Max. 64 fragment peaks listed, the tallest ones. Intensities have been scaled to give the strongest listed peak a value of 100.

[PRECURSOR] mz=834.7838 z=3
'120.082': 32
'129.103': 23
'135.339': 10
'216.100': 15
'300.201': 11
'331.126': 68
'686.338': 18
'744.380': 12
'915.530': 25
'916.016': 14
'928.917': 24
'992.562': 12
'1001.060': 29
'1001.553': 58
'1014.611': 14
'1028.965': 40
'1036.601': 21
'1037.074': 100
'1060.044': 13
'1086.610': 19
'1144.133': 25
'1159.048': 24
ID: TNDVAGDGTTTATVLAQ[Deamidated]AIVREGLK
Match probability: 80%
Not ruled out: other [20%]
Observed mass: 2501.330 Da
Assignments:
'120.082': 32 "?"
'129.103': 23 "y1-H2O"
'135.339': 10 "?"
'216.100': 15 "b2"
'300.201': 11 "?"
'331.126': 68 "b3"
'686.338': 18 "?"
'744.380': 12 "?"
'915.530': 25 "y18++"
'916.016': 14 "?"
'928.917': 24 "?"
'992.562': 12 "?"
'1001.060': 29 "?"
'1001.553': 58 "y20++"
'1014.611': 14 "y9"
'1028.965': 40 "?"
'1036.601': 21 "?"
'1037.074': 100 "y21++"
'1060.044': 13 "?"
'1086.610': 19 "y22++"
'1144.133': 25 "y23++"
'1159.048': 24 "?"

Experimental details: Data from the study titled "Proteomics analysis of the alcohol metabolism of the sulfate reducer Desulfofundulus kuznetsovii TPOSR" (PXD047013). Biological source: Desulfofundulus sp. TPOSR. Sample details: strain: TPOSR (DSM 110707); genome: GCF_011393055.1; material: cells; treatment: lactate (20 mM) as electron donor; time: mid-exponential phase. Digestion enzyme: trypsin. Measured on Orbitrap Exploris 480 (HCD).